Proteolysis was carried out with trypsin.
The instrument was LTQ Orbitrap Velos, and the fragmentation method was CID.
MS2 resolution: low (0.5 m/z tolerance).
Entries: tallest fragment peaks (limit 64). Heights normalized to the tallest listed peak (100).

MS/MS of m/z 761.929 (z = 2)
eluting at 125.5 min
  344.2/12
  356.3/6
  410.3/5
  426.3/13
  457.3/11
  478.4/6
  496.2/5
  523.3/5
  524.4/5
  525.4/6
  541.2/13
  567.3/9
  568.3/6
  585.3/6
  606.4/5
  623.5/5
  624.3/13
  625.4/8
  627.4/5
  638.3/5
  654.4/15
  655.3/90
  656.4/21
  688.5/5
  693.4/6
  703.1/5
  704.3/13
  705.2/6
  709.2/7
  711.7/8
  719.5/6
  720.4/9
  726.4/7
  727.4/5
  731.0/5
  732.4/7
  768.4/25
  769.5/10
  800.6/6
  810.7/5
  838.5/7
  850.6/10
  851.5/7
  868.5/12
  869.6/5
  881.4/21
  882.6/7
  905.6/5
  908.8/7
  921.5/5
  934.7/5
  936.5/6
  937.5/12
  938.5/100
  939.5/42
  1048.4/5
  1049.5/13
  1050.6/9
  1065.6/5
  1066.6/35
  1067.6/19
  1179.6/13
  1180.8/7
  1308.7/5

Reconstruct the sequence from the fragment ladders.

The precursor appears at m/z 761.929 with charge 2+; its neutral mass is 1521.843 Da.

y ions: C-terminus first, starting mass water plus a proton (19.018):
y? 426.3: +407.3 = a gap that this step does not resolve
y? 541.2: +114.9 = D
y? 655.3: +114.1 = N
y? 768.4: +113.1 = L/I
y? 881.4: +113.0 = L/I
y? 938.5: +57.1 = G
y? 1066.6: +128.1 = K/Q
y? 1179.6: +113.0 = L/I
y? 1308.7: +129.1 = E
Final y -> MH+: 214.2 = a gap that could be D + V, or L/I + T

Series: b; read from: N-terminus; start: a proton (1.007):
b? 344.2: +343.2 = a gap that this step does not resolve
b? 457.3: +113.1 = L/I
b? 585.3: +128.0 = K/Q
b? 868.5: +283.2 = a gap that could be P + W

From these steps alone: [gap 214.2]EL(K/Q)GLLND[gap 407.3]. I and L are not distinguished.

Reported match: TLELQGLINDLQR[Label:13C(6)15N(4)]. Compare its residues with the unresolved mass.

- TL: calculated 214.132, observed 214.2
- LQR[Label:13C(6)15N(4)]: calculated 407.252, observed 407.3
Total: 1521.839 Da calculated, 1521.843 Da from the precursor.

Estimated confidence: very high, 99%
Ions assigned:
* 344.2 = b3
* 426.3 = y3
* 457.3 = b4
* 523.3 = y4-H2O
* 541.2 = y4
* 567.3 = b5-H2O
* 585.3 = b5
* 624.3 = b6-H2O
* 638.3 = y5-NH3
* 655.3 = y5
* 656.4 = y5 iso1
* 768.4 = y6
* 769.5 = y6 iso1
* 850.6 = b8-H2O
* 868.5 = b8
* 869.6 = b8 iso1
* 881.4 = y7
* 882.6 = y7 iso1
* 921.5 = y8-NH3
* 938.5 = y8
* 939.5 = y8 iso1
* 1049.5 = y9-NH3
* 1050.6 = y9-NH3 iso1
* 1066.6 = y9
* 1067.6 = y9 iso1
* 1179.6 = y10
* 1180.8 = y10 iso1
* 1308.7 = y11